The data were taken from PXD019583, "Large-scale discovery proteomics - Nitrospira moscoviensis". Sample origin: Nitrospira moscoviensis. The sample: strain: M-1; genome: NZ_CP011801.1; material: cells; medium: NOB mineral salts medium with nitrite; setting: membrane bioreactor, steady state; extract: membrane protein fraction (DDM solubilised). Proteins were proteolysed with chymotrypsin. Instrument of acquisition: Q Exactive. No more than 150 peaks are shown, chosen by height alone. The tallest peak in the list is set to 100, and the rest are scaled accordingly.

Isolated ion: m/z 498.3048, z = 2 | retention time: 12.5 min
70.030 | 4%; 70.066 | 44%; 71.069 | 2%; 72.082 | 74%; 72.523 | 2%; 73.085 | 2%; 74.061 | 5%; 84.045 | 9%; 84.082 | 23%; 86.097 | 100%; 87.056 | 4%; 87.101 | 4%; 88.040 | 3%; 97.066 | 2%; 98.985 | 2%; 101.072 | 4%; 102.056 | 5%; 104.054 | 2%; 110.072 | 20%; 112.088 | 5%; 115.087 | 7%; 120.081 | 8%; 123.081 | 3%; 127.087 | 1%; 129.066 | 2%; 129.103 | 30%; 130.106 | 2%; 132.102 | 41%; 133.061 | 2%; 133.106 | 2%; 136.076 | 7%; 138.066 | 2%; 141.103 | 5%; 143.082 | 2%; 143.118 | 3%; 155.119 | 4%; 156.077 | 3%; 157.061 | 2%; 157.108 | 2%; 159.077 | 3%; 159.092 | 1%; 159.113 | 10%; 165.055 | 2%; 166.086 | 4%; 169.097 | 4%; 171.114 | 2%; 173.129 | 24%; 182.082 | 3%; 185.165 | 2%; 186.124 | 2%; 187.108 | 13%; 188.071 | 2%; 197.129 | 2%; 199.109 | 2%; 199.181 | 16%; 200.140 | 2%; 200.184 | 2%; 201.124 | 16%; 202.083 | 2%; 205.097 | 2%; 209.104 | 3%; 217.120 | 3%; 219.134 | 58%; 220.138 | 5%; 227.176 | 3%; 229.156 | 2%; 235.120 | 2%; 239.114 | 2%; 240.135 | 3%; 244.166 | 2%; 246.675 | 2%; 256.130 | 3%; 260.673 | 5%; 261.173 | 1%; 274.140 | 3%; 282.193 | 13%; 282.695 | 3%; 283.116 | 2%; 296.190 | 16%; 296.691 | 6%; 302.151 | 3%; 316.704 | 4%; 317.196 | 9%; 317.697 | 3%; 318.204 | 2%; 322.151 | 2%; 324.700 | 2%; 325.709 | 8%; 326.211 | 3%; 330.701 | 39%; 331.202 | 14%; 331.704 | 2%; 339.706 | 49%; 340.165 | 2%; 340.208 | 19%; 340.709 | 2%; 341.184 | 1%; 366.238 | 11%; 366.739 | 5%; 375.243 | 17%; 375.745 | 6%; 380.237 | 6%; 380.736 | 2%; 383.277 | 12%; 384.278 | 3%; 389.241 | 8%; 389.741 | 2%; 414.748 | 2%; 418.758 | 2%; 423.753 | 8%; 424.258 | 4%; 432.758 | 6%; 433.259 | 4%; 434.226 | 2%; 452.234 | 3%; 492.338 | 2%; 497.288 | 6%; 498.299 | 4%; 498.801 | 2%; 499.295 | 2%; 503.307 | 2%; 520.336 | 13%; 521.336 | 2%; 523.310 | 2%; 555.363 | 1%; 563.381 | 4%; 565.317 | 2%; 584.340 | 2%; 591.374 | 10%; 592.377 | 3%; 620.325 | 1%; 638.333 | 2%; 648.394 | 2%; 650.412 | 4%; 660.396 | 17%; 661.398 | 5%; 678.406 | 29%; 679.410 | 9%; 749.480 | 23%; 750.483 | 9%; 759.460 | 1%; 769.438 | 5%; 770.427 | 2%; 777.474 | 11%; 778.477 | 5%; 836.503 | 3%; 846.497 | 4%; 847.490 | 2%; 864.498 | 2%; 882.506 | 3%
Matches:
1. LIRHASVSL 0.99
Mods: none; Molecular formula: C44H78N14O12; Theoretical neutral mass: 994.5924 Da; Mass error: +2.7 ppm; Bond coverage: 7 of 8; Protein: PepSY domain-containing protein (NITMOv2_2572, A0A0K2GDF8); Location: 30-38; Taxon: Nitrospira moscoviensis
Interpreted peaks:
y1: 132.10
y2: 219.13
y3: 318.20
y7: 769.44
b2: 227.18
b3: 383.28
b4: 520.34
b4++: 260.67
b5: 591.37
b5++: 296.19
b6: 678.41
b6++: 339.71
b7: 777.47
b7++: 389.24
b8++: 432.76
y2-H2O: 201.12
b4-NH3: 503.31
b6-H2O: 660.40
b6-H2O++: 330.70
b7-H2O: 759.46
b7-H2O++: 380.24
b8-H2O: 846.50
b8-H2O++: 423.75
a2: 199.18
a4: 492.34
a5: 563.38
a6: 650.41
a7: 749.48
internal AS: 159.08
internal SV-CO: 159.11
internal SV-H2O: 169.10
internal SV: 187.11
internal HA: 209.10
internal SVS-H2O: 256.13
internal SVS: 274.14
internal RHAS: 452.23
V immonium: 72.08
L/I immonium: 86.10
H immonium: 110.07
R-NH3 immonium: 112.09
V immonium iso1: 73.09
L/I immonium iso1: 87.10
y1 iso1: 133.11
a2 iso1: 200.18
y2 iso1: 220.14
b4++ iso1: 261.17
b5++ iso1: 296.69
b6-H2O++ iso1: 331.20
b6-H2O++ iso2: 331.70
b6++ iso1: 340.21
b6++ iso2: 340.71
b7-H2O++ iso1: 380.74
b3 iso1: 384.28
b7++ iso1: 389.74
b8-H2O++ iso1: 424.26
b8++ iso1: 433.26
b4 iso1: 521.34
b5 iso1: 592.38
b6-H2O iso1: 661.40
b6 iso1: 679.41
a7 iso1: 750.48
b7 iso1: 778.48